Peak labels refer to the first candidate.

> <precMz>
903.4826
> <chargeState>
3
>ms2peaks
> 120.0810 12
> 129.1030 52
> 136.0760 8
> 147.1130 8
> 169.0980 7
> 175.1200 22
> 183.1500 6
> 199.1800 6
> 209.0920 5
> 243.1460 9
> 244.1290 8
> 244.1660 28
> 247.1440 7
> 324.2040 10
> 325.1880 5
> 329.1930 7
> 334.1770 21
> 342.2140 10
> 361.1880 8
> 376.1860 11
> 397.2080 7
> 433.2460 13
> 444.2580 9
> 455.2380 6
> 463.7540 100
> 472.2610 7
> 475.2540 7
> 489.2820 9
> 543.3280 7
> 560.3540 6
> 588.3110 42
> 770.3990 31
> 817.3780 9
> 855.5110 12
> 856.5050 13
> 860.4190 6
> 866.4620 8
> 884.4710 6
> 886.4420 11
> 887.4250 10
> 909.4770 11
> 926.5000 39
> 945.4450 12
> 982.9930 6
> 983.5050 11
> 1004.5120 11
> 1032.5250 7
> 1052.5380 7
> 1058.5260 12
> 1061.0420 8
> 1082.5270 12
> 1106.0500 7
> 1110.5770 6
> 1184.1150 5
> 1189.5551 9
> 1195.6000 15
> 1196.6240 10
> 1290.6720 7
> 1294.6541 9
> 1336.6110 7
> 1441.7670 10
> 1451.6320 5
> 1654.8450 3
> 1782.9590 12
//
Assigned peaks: 175.1200 y1 +R, 329.1930 y3 +PG, 926.5000 y8, 463.7540 y8++, 1004.5120 y18++, 1061.0420 y19++ +I, 1110.5770 y20++ +V, 1184.1150 y21++ +F, 1290.6720 y23++ +NV, 243.1460 b2 +KN, 342.2140 b3 +V, 489.2820 b4 +F, 1782.9590 b16, 909.4770 y8-NH3, 455.2380 y8-NH3++, 1052.5380 y19-NH3++, 324.2040 b3-H2O, 325.1880 b3-NH3, 472.2610 b4-NH3, 361.1880 int(NVF), 397.2080 int(LDPA), 120.0810 imm F
Candidate: KNVFVIGATNRPEQLDPALC(+57.02)RPGR 90%
Modified residues: carbamidomethylation on C20
Formula: C117H194N38O34S
Error: -3.0 ppm
Explained intensity: 39%
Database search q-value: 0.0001
Species: Neurospora crassa
Order not shown by the fragments: G7-D16, P17-R21, P22-G23

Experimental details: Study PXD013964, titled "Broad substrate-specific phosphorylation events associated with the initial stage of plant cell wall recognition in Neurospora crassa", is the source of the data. The sample derives from Neurospora crassa. Sample conditions: strain: FGSC 2489; genotype: wild type; medium: Vogel's salts, pre-grown on 2% sucrose; treatment: D-xylose; dose: 2 mM; time: 2 minute. The protease here was trypsin. MS/MS acquired on Q Exactive.